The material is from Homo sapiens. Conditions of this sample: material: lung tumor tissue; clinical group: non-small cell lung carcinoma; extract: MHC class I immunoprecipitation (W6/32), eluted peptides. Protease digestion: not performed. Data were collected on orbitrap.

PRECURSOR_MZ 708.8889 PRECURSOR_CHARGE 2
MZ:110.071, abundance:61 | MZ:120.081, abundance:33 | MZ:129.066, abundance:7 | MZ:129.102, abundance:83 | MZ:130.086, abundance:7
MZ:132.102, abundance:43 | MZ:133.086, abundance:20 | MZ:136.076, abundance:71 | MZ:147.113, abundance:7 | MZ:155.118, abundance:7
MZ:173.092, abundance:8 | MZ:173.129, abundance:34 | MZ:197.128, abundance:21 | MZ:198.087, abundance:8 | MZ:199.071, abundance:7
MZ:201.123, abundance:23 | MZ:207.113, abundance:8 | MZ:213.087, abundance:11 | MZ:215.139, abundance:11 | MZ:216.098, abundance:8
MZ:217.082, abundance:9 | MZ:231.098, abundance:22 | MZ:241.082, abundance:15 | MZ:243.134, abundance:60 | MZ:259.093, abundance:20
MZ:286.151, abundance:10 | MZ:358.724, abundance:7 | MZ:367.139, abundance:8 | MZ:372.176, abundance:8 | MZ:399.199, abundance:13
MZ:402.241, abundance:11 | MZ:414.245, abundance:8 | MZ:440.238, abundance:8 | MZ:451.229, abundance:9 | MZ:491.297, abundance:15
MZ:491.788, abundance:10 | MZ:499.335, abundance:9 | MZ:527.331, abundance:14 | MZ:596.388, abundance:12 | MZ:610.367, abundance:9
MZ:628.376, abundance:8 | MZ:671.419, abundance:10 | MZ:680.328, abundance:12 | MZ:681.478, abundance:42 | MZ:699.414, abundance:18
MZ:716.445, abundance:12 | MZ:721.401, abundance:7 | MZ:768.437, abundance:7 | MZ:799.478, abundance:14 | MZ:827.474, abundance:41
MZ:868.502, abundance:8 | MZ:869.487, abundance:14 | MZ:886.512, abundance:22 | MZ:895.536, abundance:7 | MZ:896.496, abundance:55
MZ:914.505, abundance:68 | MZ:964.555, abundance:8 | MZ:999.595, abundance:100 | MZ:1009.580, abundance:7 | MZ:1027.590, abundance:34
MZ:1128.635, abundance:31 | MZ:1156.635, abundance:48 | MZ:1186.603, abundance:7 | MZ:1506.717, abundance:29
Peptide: REKITAQSIEEL [high]
Mass error: +0.9 ppm
Cleavages seen: 10 of 11
Species: Homo sapiens
Measured neutral mass: 1415.763 Da
Order not fixed by the main ion series: R1-E2
Peak identities: 132.102 (y1), 243.134 (y2-H2O), 286.151 (b2), 372.176 (y3-H2O), 414.245 (b3), 499.335 (a4), 527.331 (b4), 610.367 (b5-H2O), 628.376 (b5), 671.419 (a6), 699.414 (b6), 799.478 (a7), 827.474 (b7), 886.512 (a8), 896.496 (b8-H2O), 914.505 (b8), 999.595 (a9), 1009.580 (b9-H2O), 1027.590 (b9), 1128.635 (a10), 1156.635 (b10)